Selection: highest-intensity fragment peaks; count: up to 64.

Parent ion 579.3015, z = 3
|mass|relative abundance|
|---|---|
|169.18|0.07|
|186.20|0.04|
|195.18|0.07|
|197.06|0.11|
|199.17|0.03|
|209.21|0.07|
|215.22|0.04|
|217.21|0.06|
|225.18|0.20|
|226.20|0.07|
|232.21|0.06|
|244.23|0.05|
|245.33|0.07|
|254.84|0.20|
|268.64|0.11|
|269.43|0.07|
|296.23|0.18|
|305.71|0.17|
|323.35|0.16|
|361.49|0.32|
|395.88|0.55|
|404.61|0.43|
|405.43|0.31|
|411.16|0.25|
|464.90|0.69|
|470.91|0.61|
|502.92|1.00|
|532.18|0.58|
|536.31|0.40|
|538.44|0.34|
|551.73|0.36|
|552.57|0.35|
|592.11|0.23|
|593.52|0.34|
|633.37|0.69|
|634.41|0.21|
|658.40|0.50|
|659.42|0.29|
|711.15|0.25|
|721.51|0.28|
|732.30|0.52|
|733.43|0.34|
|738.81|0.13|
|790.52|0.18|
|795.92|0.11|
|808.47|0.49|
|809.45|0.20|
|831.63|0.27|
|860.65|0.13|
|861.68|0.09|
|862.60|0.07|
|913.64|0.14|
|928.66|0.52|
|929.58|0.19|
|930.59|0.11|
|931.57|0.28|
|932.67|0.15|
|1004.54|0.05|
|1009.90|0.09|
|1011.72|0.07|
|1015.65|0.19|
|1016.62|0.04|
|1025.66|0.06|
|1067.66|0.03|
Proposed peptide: RELHGQSPVVTPC[Propionamide]NK (70%)
Annotation: 244.23 (y2-NH3) | 268.64 (b4^2) | 361.49 (b6^2) | 395.88 (b7-H2O^2) | 404.61 (b7^2) | 464.90 (y8^2) | 502.92 (b9^2) | 532.18 (y4) | 536.31 (b4) | 593.52 (b5) | 633.37 (y5) | 634.41 (y5 13C) | 721.51 (b6) | 732.30 (y6) | 738.81 (b13^2) | 790.52 (y14^2 or b7-H2O) | 808.47 (b7) | 809.45 (b7 13C) | 831.63 (y7) | 928.66 (y8) | 929.58 (y8 13C) | 1004.54 (b9) | 1015.65 (y9) | 1016.62 (y9 13C)

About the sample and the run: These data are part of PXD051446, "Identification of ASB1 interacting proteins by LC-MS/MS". The sample under study is from Mus musculus. Sample conditions: material: testis; treatment: anti-ASB1 immunoprecipitation; extract: immunoprecipitate, in-gel tryptic digest. Proteins were subjected to digestion with trypsin. Instrument of acquisition: LTQ Orbitrap Velos. Fragment masses are of low resolution, good to about 0.5 m/z.